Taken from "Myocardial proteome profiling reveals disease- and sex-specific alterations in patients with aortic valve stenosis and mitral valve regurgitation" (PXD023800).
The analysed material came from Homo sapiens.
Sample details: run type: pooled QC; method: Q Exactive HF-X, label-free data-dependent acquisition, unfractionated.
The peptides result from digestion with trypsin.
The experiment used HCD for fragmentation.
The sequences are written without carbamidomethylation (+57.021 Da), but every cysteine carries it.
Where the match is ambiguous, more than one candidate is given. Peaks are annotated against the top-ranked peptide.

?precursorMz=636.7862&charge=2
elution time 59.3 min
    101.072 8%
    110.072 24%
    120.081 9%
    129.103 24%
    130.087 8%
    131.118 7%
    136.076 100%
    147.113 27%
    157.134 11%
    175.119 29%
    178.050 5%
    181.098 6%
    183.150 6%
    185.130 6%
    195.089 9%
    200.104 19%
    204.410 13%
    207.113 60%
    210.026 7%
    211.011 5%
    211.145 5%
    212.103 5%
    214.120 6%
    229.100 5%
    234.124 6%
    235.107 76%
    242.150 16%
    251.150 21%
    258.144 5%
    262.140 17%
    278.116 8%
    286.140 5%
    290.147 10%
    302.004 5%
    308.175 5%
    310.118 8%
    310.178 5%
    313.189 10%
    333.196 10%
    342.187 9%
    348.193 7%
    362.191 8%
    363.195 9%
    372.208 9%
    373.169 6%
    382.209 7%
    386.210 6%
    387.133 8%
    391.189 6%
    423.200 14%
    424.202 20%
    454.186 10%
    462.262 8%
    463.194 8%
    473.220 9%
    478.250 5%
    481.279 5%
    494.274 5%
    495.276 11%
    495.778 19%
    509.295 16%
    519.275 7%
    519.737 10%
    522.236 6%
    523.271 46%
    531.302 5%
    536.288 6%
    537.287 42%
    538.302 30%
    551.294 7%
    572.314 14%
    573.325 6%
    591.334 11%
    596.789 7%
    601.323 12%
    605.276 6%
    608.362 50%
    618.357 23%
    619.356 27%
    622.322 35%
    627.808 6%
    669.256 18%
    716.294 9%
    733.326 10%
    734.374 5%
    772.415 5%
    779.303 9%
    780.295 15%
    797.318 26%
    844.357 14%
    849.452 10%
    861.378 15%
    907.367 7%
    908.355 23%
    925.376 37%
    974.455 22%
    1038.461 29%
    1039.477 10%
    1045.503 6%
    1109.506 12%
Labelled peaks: y1 at 147.113 | y2 at 262.140 | y3 at 391.189 | y5 at 669.256 | y6 at 797.318 | y7 at 925.376 | y7^2+ at 463.194 | y8 at 1038.461 | y8^2+ at 519.737 | y9 at 1109.506 | b2 at 235.107 | b3 at 348.193 | y1-H2O at 129.103 | y1-NH3 at 130.087 | y3-H2O at 373.169 | y6-H2O at 779.303 | y6-NH3 at 780.295 | y7-CH4SO at 861.378 | y7-H2O at 907.367 | y7-NH3 at 908.355 | y7-H2O^2+ at 454.186 | y9-CH4SO at 1045.503 | a2 at 207.113 | int. AIQ at 313.189 | Q immonium at 101.072 | Y immonium at 136.076
Candidate: YAIQQMM[Oxidation]EDK
Assignment confidence: 0.60
Other contenders: YAIQQM[Oxidation]MEDK 0.35
Protein match: Myomesin-2 (MYOM2, P54296) | Location: 129-138